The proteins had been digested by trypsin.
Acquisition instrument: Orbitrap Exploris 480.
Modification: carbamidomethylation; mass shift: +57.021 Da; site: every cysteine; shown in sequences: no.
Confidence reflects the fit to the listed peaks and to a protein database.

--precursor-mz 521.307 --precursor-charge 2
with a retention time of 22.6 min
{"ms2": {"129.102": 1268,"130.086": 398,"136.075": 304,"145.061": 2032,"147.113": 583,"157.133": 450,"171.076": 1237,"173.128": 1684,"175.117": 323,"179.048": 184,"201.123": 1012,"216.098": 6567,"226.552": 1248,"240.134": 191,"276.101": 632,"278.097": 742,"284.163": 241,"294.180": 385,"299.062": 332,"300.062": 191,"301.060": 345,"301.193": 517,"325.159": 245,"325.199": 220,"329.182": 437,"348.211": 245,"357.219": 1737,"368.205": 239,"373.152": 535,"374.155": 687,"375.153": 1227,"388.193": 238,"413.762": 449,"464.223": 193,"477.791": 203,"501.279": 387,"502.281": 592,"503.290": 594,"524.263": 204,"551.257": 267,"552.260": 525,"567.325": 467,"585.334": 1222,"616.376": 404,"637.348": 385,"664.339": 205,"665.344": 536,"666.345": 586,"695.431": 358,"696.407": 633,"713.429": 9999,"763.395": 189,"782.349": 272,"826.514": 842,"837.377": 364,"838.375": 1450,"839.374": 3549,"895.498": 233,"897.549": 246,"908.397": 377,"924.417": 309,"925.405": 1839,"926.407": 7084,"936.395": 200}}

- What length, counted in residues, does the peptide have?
  10 residues.

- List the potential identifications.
  SGALPARLEK [99%]

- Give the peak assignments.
  129.102 [y1-H2O], 130.086 [y1-NH3], 145.061 [b2], 147.113 [y1], 216.098 [b3], 325.199 [int. PAR], 329.182 [b4], 348.211 [y6-H2O^2], 357.219 [y6^2], 413.762 [y7^2], 477.791 [y9^2], 567.325 [int. PARLE], 616.376 [y5], 696.407 [y6-NH3], 713.429 [y6], 826.514 [y7], 895.498 [b9], 897.549 [y8]

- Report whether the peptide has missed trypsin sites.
  Uncut after R7; total 1.

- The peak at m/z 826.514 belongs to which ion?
  m/z 826.514 corresponds to y7, i.e. the last 7 residues (LPARLEK), charge 1+.

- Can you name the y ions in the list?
  y1, y5, y6, y7, y8 and y9.

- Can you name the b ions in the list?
  b2, b3, b4 and b9.